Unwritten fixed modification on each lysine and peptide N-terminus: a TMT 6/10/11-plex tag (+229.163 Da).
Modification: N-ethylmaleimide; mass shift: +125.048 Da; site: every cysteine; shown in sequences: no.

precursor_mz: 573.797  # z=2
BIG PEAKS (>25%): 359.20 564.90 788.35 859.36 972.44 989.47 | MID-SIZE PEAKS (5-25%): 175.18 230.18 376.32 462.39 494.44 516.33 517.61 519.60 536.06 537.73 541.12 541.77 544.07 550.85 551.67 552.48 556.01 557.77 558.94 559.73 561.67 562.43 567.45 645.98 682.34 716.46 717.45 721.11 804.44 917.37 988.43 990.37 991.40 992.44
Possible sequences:
#1 SQCDAIR - favoured, 75%
Observed mass: 1145.579 Da
Peak identities:
788.35	b4
564.90	parent-H2O(2+)
359.20	y3
972.44	b6
859.36	b5
175.18	y1

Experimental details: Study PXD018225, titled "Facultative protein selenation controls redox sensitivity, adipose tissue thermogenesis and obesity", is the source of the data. The sample analysed here came from Mus musculus. Protease used: trypsin. Instrument and fragmentation method: LTQ Orbitrap Velos, CID. Fragment tolerance: 0.5 m/z.